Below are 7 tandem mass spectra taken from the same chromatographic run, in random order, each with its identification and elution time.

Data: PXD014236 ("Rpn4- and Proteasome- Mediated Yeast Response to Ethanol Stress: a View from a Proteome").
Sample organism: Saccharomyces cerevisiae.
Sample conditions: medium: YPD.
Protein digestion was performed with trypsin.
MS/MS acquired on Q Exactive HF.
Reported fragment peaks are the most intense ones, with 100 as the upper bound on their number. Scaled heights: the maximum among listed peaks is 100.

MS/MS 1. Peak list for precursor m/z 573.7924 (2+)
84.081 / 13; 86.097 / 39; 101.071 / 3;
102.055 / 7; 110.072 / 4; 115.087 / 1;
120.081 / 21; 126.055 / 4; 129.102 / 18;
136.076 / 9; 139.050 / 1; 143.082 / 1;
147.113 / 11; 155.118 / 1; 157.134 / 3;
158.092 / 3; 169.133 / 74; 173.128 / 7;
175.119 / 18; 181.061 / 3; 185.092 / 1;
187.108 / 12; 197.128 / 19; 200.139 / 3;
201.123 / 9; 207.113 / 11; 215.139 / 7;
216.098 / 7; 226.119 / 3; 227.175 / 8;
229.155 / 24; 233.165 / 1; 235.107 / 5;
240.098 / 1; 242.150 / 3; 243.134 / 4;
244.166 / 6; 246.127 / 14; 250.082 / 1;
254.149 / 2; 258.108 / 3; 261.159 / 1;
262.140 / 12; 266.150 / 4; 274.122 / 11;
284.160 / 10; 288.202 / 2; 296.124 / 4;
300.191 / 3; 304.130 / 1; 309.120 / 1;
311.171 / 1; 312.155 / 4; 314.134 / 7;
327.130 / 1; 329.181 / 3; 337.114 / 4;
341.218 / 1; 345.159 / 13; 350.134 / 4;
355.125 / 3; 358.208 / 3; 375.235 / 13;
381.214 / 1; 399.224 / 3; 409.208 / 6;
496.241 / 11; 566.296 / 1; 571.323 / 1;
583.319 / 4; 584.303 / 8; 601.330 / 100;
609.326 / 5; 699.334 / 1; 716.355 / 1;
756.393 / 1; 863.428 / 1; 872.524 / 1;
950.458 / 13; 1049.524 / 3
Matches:
* PVSFDPESIR - 99%
Fragment annotation: 601.330 -> y5; 169.133 -> a2; 86.097 -> Imm-L/I; 120.081 -> Imm-F; 197.128 -> b2; 175.119 -> y1; 950.458 -> y8; 375.235 -> y3; 187.108 -> int VS; 207.113 -> int SF-CO; 284.160 -> b3; 201.123 -> int SI; 584.303 -> y5-NH3; 173.128 -> int SI-CO; 102.055 -> Imm-E; 314.134 -> int PES; 235.107 -> int SF; 266.150 -> b3-H2O; 296.124 -> int PES-H2O; 350.134 -> int SFD; 583.319 -> y5-H2O; 158.092 -> y1-NH3; 358.208 -> y3-NH3; 1049.524 -> y9; 288.202 -> y2; 863.428 -> y7; 716.355 -> y6; 699.334 -> y6-NH3
tR = 59.4 min

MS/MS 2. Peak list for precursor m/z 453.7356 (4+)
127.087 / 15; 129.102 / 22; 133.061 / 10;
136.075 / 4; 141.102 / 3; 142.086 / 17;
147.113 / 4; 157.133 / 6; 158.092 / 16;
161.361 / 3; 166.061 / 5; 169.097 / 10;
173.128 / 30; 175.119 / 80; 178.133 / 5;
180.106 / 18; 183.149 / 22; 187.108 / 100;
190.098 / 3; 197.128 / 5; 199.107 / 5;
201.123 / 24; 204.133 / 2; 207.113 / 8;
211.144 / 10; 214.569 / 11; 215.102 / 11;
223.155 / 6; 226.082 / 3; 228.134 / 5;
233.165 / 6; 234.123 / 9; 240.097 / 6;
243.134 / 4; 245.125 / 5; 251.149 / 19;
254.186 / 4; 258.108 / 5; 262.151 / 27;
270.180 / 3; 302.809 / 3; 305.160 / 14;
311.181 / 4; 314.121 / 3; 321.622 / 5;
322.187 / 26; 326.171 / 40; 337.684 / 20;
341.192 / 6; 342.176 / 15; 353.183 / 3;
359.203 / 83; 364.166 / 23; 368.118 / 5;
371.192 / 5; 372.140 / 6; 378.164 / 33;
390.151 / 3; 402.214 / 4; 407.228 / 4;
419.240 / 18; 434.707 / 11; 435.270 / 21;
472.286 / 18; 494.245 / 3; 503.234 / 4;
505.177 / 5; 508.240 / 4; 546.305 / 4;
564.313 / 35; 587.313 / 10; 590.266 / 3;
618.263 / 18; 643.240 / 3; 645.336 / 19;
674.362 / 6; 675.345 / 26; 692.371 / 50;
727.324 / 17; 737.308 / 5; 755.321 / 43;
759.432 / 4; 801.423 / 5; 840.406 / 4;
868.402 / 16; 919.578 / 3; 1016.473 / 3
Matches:
* LHDHDHIFPLDLPSR - 99%
Fragment annotation: 359.203 -> y3; 175.119 -> y1; 755.321 -> b6; 326.171 -> int PLD; 378.164 -> b6^2; 262.151 -> y2; 251.149 -> b2; 472.286 -> y4; 618.263 -> b5; 180.106 -> y3^2; 727.324 -> a6; 158.092 -> y1-NH3; 868.402 -> b7; 342.176 -> y3-NH3; 434.707 -> b7^2; 587.313 -> y5; 223.155 -> a2; 341.192 -> y3-H2O; 228.134 -> y4-NH3^2; 505.177 -> int HDHD; 368.118 -> int DHD; 737.308 -> b6-H2O; 245.125 -> y2-NH3; 508.240 -> b8^2; 503.234 -> b4; 840.406 -> a7; 590.266 -> a5; 390.151 -> int HDH
tR = 57.7 min

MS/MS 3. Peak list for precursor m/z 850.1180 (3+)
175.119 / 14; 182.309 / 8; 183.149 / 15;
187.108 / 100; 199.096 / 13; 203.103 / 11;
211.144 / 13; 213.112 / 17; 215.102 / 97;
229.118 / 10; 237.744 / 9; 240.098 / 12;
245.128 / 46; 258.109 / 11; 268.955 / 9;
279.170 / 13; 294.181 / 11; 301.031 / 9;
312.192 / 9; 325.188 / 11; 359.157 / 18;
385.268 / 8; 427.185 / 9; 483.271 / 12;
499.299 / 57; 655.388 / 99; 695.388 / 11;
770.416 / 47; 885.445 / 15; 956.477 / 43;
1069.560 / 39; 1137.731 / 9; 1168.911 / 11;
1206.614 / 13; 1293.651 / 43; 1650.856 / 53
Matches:
* DVVTEQLLPFISHLADDGVPNIR - 99%
Fragment annotation: 187.108 -> a2; 655.388 -> y6; 215.102 -> b2; 499.299 -> y4; 1650.856 -> y15; 770.416 -> y7; 245.128 -> int PF; 1293.651 -> y12; 956.477 -> y9; 1069.560 -> y10; 359.157 -> int TEQ; 183.149 -> int LP-CO; 885.445 -> y8; 175.119 -> y1; 211.144 -> int LP; 1206.614 -> y11; 240.098 -> int EQ-H2O; 325.188 -> int PNI; 258.109 -> int EQ; 695.388 -> int PFISHL
tR = 120.0 min

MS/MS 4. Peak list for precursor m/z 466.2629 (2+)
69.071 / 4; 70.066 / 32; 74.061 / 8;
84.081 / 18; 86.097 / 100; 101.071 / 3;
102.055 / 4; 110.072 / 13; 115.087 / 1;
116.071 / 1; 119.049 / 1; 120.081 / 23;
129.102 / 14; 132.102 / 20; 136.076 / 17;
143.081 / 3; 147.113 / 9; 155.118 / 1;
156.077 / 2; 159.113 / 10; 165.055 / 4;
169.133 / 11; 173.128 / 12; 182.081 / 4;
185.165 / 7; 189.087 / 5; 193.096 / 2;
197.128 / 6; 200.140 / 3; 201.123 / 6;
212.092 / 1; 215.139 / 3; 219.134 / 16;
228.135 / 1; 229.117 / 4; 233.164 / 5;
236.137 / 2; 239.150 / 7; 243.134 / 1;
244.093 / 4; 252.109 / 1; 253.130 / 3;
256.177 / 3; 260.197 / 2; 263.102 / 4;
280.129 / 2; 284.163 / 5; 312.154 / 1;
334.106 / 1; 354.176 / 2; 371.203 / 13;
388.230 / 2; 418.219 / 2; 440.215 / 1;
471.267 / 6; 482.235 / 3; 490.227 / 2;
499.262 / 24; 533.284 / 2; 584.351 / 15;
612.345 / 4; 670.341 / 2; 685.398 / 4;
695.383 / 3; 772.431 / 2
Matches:
* VRDQITSL - 99%
Fragment annotation: 86.097 -> Imm-L/I; 499.262 -> b4; 132.102 -> y1; 219.134 -> y2; 584.351 -> a5; 371.203 -> b3; 74.061 -> Imm-T; 239.150 -> b2-NH3; 201.123 -> y2-H2O; 471.267 -> a4; 197.128 -> int IT-H2O; 189.087 -> int TS; 612.345 -> b5; 244.093 -> int DQ; 482.235 -> b4-NH3; 101.071 -> Imm-Q; 256.177 -> b2; 215.139 -> int IT; 695.383 -> b6-H2O; 354.176 -> b3-NH3
tR = 42.0 min

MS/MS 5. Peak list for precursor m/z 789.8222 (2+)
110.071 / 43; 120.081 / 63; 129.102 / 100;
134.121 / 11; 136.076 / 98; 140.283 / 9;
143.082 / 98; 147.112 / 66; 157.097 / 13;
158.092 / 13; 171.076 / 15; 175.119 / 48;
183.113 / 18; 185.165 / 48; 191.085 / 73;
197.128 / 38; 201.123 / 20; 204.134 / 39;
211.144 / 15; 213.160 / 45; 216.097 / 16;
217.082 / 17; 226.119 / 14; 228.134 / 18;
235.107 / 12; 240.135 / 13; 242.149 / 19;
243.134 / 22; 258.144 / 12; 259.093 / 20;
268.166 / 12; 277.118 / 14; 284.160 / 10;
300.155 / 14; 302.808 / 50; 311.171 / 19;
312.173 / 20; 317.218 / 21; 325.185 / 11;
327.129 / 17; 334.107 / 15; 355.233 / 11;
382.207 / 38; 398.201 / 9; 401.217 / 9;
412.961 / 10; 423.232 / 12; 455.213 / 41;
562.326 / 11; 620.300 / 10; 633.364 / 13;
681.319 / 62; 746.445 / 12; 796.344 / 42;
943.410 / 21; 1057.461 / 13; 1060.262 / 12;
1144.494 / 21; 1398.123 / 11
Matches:
* SMDTSNFDEEFTR - 99%
Fragment annotation: 191.085 -> a2; 120.081 -> Imm-F; 681.319 -> y5; 175.119 -> y1; 796.344 -> y6; 1144.494 -> y9; 943.410 -> y7; 334.107 -> b3; 1057.461 -> y8; 158.092 -> y1-NH3; 423.232 -> y3
tR = 62.6 min

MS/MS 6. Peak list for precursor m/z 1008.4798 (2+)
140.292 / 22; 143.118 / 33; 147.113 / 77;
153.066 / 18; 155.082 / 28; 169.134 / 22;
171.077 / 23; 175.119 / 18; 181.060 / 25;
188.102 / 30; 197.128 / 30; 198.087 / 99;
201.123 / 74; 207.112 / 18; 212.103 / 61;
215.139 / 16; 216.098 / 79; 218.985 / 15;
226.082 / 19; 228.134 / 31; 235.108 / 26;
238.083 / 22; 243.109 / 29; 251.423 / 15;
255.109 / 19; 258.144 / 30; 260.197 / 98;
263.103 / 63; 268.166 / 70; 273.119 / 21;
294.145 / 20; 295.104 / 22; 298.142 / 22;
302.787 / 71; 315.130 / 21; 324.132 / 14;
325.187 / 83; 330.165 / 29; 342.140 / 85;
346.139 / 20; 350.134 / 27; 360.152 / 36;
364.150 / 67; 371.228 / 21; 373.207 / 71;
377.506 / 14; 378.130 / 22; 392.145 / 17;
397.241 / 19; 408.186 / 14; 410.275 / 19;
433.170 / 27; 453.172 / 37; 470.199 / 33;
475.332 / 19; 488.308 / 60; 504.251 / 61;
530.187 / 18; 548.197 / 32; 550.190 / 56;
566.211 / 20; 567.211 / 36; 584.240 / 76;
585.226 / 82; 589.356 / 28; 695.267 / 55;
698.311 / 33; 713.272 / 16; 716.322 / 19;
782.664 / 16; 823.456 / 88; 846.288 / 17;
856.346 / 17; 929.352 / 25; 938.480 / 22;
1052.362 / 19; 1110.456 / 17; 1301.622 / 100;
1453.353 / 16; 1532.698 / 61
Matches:
* QSGSQNISEFDSFTDILK - 99%
Fragment annotation: 1301.622 -> y11; 198.087 -> b2-H2O; 260.197 -> y2; 823.456 -> y7; 342.140 -> b4-H2O; 585.226 -> b6-NH3; 216.098 -> b2; 147.113 -> y1; 584.240 -> b6-H2O; 364.150 -> int SEF; 488.308 -> y4; 360.152 -> b4; 698.311 -> b7-NH3; 470.199 -> b5-H2O; 188.102 -> a2; 330.165 -> int ISE; 589.356 -> y5; 350.134 -> int FDS; 938.480 -> y8; 273.119 -> b3; 346.139 -> int SEF-H2O; 255.109 -> b3-H2O; 392.145 -> int EFD
tR = 92.3 min

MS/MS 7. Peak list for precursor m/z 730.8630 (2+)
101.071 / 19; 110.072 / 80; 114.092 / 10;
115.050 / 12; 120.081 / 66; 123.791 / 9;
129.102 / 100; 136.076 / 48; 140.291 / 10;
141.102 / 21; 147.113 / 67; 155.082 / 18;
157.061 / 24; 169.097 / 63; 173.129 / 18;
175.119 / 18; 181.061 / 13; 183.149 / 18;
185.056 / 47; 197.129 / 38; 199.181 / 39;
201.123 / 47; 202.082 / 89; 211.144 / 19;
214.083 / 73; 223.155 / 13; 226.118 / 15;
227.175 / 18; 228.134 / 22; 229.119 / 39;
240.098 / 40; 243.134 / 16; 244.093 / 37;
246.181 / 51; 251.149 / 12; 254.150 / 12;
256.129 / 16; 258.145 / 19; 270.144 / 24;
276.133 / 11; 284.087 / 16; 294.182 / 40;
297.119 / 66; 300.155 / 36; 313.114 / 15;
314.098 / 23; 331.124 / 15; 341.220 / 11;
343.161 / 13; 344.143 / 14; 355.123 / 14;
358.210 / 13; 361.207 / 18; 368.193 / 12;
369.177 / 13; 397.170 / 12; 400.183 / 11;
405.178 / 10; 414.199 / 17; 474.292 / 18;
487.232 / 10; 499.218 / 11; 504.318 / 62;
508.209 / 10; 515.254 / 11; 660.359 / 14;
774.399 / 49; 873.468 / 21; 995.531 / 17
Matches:
* SNESGLVNADLDVK - 99%
Fragment annotation: 129.102 -> y1-H2O; 202.082 -> b2; 147.113 -> y1; 246.181 -> y2; 774.399 -> y7; 185.056 -> b2-NH3; 300.155 -> int ADL; 314.098 -> b3-NH3; 873.468 -> y8; 258.145 -> int SGL; 361.207 -> y3; 474.292 -> y4; 414.199 -> int NADL; 331.124 -> b3; 313.114 -> b3-H2O; 660.359 -> y6; 344.143 -> int DLD; 400.183 -> int VNAD
tR = 55.8 min